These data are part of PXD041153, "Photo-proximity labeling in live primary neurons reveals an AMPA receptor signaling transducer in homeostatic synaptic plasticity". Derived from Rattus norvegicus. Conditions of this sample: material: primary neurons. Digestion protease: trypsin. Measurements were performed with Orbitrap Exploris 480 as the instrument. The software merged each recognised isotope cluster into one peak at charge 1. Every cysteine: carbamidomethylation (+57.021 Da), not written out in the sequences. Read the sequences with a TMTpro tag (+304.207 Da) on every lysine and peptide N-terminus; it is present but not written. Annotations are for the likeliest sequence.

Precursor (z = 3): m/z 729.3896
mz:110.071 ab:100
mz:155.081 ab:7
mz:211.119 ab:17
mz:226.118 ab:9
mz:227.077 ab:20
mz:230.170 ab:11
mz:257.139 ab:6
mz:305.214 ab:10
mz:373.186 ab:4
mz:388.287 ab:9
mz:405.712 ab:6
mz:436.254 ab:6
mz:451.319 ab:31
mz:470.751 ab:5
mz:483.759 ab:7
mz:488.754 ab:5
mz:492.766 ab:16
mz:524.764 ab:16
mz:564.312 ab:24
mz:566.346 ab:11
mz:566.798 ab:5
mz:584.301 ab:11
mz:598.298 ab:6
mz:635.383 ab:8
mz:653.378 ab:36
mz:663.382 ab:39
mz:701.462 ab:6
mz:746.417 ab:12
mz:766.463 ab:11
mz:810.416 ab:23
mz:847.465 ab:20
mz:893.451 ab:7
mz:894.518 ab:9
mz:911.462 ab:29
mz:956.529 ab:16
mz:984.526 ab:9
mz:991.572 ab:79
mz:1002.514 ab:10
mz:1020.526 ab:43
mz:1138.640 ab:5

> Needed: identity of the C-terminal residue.
That is lysine (K).

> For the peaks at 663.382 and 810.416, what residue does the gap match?
The peaks are 147.034 apart, matching methionine (M) with oxidation with residue mass 147.035.

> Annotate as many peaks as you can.
y1+ +K (451.319); y2+ +D (566.346); y3+ +S (653.378); y4+ +I (766.463); y6+ +GA (894.518); y7+ +P (991.572); y8+ +F (1138.640); b1+ +M (436.254); b2+ +Q (564.312); b3+ +V (663.382); b4+ +M(ox) (810.416); b5+ +T (911.462); b6++ +H (524.764); b7++ +F (598.298); b4-CH4SO+ (746.417); b5-CH4SO+ (847.465); b5-H2O+ (893.451); b6-CH4SO+ (984.526); a3+ (635.383); internal PG (155.081); internal PGA (226.118); internal FPGA (373.186); imm. H (110.071); cleaved tag (305.214)

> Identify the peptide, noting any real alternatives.
MQVM(ox)THFPGAISDK
How sure: near certain
Alternative assignments: n/a

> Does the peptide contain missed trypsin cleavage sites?
There are none.